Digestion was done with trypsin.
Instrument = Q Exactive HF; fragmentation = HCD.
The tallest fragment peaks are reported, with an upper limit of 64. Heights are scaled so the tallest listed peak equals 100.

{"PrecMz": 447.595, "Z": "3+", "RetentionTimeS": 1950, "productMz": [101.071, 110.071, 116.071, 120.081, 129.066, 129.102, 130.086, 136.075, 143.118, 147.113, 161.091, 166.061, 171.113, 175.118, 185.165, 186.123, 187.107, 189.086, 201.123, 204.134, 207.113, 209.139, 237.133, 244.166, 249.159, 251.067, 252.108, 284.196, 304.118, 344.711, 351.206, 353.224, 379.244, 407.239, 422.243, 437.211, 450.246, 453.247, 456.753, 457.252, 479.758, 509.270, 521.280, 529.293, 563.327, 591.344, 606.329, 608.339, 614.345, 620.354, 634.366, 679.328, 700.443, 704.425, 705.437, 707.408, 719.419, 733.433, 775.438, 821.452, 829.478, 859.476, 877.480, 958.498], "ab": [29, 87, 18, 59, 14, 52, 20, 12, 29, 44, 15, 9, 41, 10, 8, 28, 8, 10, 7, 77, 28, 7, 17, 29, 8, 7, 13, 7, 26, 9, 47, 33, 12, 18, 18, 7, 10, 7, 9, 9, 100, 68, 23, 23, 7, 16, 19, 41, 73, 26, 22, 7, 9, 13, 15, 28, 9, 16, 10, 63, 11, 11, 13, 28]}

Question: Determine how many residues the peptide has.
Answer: The peptide has 13 residues.

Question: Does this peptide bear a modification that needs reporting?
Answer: No modification to report.

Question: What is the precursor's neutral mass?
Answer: Subtract 1.00728 from the m/z and multiply the result by 3: 1339.763 Da.

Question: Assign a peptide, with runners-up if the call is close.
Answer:
#1 LGLVHNVVSAFGK [almost certain, 99%]

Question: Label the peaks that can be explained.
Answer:
* 110.071 = immonium H
* 120.081 = immonium F
* 129.102 = y1-H2O
* 130.086 = y1-NH3
* 143.118 = a2
* 147.113 = y1
* 171.113 = b2
* 186.123 = y2-H2O
* 187.107 = y2-NH3
* 204.134 = y2
* 209.139 = int VH-CO
* 237.133 = int VH
* 252.108 = int HN
* 284.196 = b3
* 351.206 = y3
* 407.239 = int GLVH
* 422.243 = y4
* 450.246 = int VHNV
* 479.758 = y9++
* 509.270 = y5
* 529.293 = y10++
* 608.339 = y6
* 614.345 = y12++
* 634.366 = b6
* 705.437 = a7
* 707.408 = y7
* 733.433 = b7
* 821.452 = y8